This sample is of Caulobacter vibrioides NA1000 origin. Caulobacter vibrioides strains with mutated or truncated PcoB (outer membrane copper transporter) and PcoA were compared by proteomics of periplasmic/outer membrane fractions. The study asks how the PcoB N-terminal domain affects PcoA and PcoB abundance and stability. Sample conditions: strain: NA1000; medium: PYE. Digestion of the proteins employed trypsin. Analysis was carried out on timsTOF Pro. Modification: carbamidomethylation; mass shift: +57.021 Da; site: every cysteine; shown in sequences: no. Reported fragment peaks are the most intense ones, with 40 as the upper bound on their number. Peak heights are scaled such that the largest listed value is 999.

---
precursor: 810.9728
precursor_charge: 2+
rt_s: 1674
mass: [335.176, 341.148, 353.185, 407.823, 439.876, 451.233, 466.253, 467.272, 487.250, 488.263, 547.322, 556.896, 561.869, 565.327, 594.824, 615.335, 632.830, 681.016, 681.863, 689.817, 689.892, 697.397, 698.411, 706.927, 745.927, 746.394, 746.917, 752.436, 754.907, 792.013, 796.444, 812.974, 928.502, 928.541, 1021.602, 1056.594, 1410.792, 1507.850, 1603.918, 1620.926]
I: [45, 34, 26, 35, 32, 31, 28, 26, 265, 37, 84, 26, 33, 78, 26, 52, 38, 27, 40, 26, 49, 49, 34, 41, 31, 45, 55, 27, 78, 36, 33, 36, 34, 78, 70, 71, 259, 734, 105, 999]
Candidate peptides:
* LPPGTVQTLVKPENK (prob. 90%)
Monoisotopic mass: 1619.9247 Da; Intensity explained: 70%; Observed mass: 1619.931 Da
Peak assignments:
  487.250 y4
  547.322 b6-H2O
  565.327 b6
  615.335 y5
  697.397 y6-NH3
  745.927 y14-NH3^2
  928.541 y8
  1056.594 y9
  1410.792 y13
  1507.850 y14
  1620.926 prec